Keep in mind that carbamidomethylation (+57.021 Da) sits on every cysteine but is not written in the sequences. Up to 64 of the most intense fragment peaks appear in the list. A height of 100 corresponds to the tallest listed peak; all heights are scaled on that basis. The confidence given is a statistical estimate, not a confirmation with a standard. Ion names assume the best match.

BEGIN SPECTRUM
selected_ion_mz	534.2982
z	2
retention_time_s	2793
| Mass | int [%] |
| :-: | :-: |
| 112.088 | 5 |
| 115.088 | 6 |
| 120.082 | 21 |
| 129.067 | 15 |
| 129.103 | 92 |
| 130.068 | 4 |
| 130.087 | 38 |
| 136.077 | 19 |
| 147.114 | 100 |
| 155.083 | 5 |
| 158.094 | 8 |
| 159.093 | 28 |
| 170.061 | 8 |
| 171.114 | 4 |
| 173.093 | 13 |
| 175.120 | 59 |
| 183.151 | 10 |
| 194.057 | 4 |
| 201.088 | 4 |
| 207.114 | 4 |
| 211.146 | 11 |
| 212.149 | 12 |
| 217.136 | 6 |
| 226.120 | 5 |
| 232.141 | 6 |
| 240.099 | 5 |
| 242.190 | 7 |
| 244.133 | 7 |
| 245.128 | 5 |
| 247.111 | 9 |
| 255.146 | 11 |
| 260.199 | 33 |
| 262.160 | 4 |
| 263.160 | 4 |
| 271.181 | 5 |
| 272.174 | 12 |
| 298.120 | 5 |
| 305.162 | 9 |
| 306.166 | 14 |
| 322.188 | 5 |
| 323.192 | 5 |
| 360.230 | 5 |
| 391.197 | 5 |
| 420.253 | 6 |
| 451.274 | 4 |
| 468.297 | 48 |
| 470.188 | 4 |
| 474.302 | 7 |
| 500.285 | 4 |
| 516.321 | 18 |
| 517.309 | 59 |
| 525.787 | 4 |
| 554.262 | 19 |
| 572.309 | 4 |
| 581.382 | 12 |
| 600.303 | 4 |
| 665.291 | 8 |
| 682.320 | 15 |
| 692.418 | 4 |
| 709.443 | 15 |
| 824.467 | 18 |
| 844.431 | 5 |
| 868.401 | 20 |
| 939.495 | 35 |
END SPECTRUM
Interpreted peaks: 175.120 (y1+ +R), 272.174 (y2+ +P), 468.297 (y4+ +PV), 581.382 (y5+ +L), 709.443 (y6+ +Q), 824.467 (y7+ +D), 939.495 (y8+ +D), 244.133 (b2+ +KD), 600.303 (b5+ +DQL), 158.094 (y1-NH3+), 255.146 (y2-NH3+), 451.274 (y4-NH3+), 692.418 (y6-NH3+), 226.120 (b2-H2O+), 470.188 (b4-NH3+), 572.309 (a5+), 525.787 (prec-NH3++), 112.088 (imm R-NH3)
Putative peptide: KDDQLPVPR (99%)
Bonds covered: 7 of 8
Precursor neutral mass: 1066.582 Da
Stretches of unproven order: P6-V7

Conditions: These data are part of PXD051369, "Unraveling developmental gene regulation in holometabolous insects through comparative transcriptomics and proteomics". The origin of the sample is Bombyx mori. Proteolysis: trypsin. Mass spectrometer Orbitrap Exploris 480, fragmentation HCD.